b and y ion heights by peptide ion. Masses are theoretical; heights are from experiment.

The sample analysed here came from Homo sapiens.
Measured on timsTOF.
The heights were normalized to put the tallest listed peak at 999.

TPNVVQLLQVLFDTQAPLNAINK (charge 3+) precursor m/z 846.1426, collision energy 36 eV
Masse 445.2769, Int. 885 y_4
Masse 592.8171, Int. 874 y_11++
Masse 752.4301, Int. 568 b_7
Masse 769.4567, Int. 726 y_7
Masse 840.4938, Int. 613 y_8
Masse 865.5142, Int. 783 b_8
Masse 968.5524, Int. 522 y_9
Masse 993.5728, Int. 999 b_9
Masse 1013.5702, Int. 919 y_18++
Masse 1184.6270, Int. 919 y_11

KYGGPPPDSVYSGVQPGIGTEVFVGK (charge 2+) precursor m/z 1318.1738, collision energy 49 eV
Masse 406.2085, Int. 616 b_4
Masse 678.3821, Int. 323 y_6
Masse 812.3937, Int. 376 b_8
Masse 998.4942, Int. 999 b_10
Masse 1330.7366, Int. 511 y_13

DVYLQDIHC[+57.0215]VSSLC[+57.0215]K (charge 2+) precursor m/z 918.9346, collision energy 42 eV
Masse 215.1026, Int. 978 b_2
Masse 378.1660, Int. 659 b_3
Masse 420.2275, Int. 755 y_3
Masse 491.2500, Int. 436 b_4
Masse 594.2916, Int. 383 y_5
Masse 693.3600, Int. 924 y_6
Masse 734.3356, Int. 531 b_6
Masse 847.4196, Int. 935 b_7
Masse 853.3906, Int. 351 y_7
Masse 984.4785, Int. 414 b_8
Masse 990.4495, Int. 510 y_8
Masse 1103.5336, Int. 999 y_9
Masse 1218.5605, Int. 446 y_10
Masse 1330.6096, Int. 308 b_11
Masse 1346.6191, Int. 786 y_11
Masse 1530.7257, Int. 446 b_13

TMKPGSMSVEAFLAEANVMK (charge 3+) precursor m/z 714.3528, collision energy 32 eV
Masse 278.1533, Int. 216 y_2
Masse 361.1904, Int. 362 b_3
Masse 377.2217, Int. 128 y_3
Masse 381.6944, Int. 253 y_7++
Masse 410.6882, Int. 185 b_8++
Masse 438.2364, Int. 334 y_8++
Masse 458.2432, Int. 216 b_4
Masse 460.2224, Int. 202 b_9++
Masse 491.2646, Int. 294 y_4
Masse 511.7706, Int. 189 y_9++
Masse 515.2646, Int. 120 b_5
Masse 524.7437, Int. 437 b_10++
Masse 547.2892, Int. 111 y_10++
Masse 560.2623, Int. 337 b_11++
Masse 562.3018, Int. 307 y_5
Masse 602.2966, Int. 209 b_6
Masse 611.8105, Int. 153 y_11++
Masse 633.7965, Int. 255 b_12++
Masse 661.3447, Int. 96 y_12++
Masse 690.3385, Int. 384 b_13++
Masse 691.3444, Int. 494 y_6
Masse 725.8571, Int. 277 b_14++
Masse 733.3372, Int. 96 b_7
Masse 762.3815, Int. 999 y_7
Masse 770.3809, Int. 75 y_14++
Masse 790.3784, Int. 198 b_15++
Masse 820.3692, Int. 425 b_8
Masse 825.8969, Int. 203 b_16++
Masse 842.4077, Int. 134 y_16++
Masse 875.4655, Int. 658 y_8
Masse 882.9184, Int. 200 b_17++
Masse 919.4376, Int. 103 b_9
Masse 932.4526, Int. 184 b_18++
Masse 954.9815, Int. 182 y_18++
Masse 1020.5018, Int. 78 y_19++
Masse 1022.5339, Int. 490 y_9
Masse 1048.4802, Int. 111 b_10
Masse 1093.5710, Int. 266 y_10
Masse 1119.5173, Int. 111 b_11
Masse 1222.6136, Int. 164 y_11
Masse 1266.5857, Int. 54 b_12
Masse 1321.6820, Int. 98 y_12
Masse 1379.6698, Int. 34 b_13
Masse 1408.7141, Int. 128 y_13
Masse 1450.7069, Int. 70 b_14

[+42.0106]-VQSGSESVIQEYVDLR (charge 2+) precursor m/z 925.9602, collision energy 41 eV
Masse 270.1448, Int. 999 b_2
Masse 288.2030, Int. 536 y_2
Masse 357.1768, Int. 366 b_3
Masse 403.2299, Int. 161 y_3
Masse 414.1983, Int. 609 b_4
Masse 501.2303, Int. 375 b_5
Masse 502.2984, Int. 234 y_4
Masse 630.2729, Int. 390 b_6
Masse 665.3617, Int. 224 y_5
Masse 717.3050, Int. 443 b_7
Masse 794.4043, Int. 312 y_6
Masse 816.3734, Int. 317 b_8
Masse 922.4629, Int. 341 y_7
Masse 929.4575, Int. 322 b_9
Masse 1035.5470, Int. 224 y_8
Masse 1057.5160, Int. 234 b_10
Masse 1134.6154, Int. 439 y_9
Masse 1186.5586, Int. 190 b_11
Masse 1221.6473, Int. 673 y_10
Masse 1350.6899, Int. 395 y_11
Masse 1494.7434, Int. 161 y_13
Masse 1581.7755, Int. 132 y_14

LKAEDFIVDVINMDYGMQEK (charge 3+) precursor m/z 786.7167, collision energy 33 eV
Masse 313.2234, Int. 187 b_3
Masse 378.1733, Int. 261 y_6++
Masse 404.2140, Int. 318 y_3
Masse 442.2660, Int. 364 b_4
Masse 458.7606, Int. 831 b_8++
Masse 501.2070, Int. 607 y_8++
Masse 516.2740, Int. 658 b_9++
Masse 535.2545, Int. 266 y_4
Masse 557.2930, Int. 336 b_5
Masse 558.2285, Int. 999 y_9++
Masse 565.8082, Int. 728 b_10++
Masse 592.2759, Int. 303 y_5
Masse 614.7704, Int. 439 y_10++
Masse 622.3503, Int. 691 b_11++
Masse 664.3047, Int. 406 y_11++
Masse 679.3718, Int. 303 b_12++
Masse 704.3614, Int. 331 b_6
Masse 721.8182, Int. 350 y_12++
Masse 744.8920, Int. 556 b_13++
Masse 755.3392, Int. 252 y_6
Masse 771.3524, Int. 486 y_13++
Masse 802.4055, Int. 467 b_14++
Masse 817.4454, Int. 598 b_7
Masse 870.3662, Int. 439 y_7
Masse 916.5139, Int. 458 b_8
Masse 1001.4067, Int. 191 y_8
Masse 1031.5408, Int. 308 b_9
Masse 1115.4496, Int. 733 y_9
Masse 1130.6093, Int. 691 b_10
Masse 1228.5337, Int. 215 y_10
Masse 1243.6932, Int. 173 b_11
Masse 1327.6021, Int. 107 y_11
Masse 1357.7362, Int. 229 b_12
Masse 1442.6290, Int. 140 y_12

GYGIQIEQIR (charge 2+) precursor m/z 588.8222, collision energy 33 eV
Masse 278.1135, Int. 423 b_3
Masse 391.1976, Int. 290 b_4
Masse 416.2616, Int. 260 y_3
Masse 519.2562, Int. 124 b_5
Masse 545.3042, Int. 234 y_4
Masse 658.3882, Int. 979 y_5
Masse 786.4468, Int. 999 y_6
Masse 899.5309, Int. 239 y_7
Masse 956.5524, Int. 290 y_8
Masse 1002.5255, Int. 109 b_9

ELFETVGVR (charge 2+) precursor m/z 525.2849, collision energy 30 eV
Masse 331.2088, Int. 770 y_3
Masse 430.2773, Int. 614 y_4
Masse 531.3250, Int. 323 y_5
Masse 620.2926, Int. 437 b_5
Masse 660.3675, Int. 874 y_6
Masse 807.4359, Int. 572 y_7
Masse 920.5200, Int. 999 y_8

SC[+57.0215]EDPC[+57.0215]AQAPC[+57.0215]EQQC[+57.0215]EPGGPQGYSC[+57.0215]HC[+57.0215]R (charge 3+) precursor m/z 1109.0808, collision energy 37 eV
Masse 472.2085, Int. 298 y_3
Masse 492.1395, Int. 710 b_4
Masse 688.2852, Int. 999 y_12++
Masse 719.2712, Int. 622 y_5
Masse 1153.9434, Int. 841 y_19++
Masse 1189.4619, Int. 570 y_20++
Masse 1417.5515, Int. 386 y_24++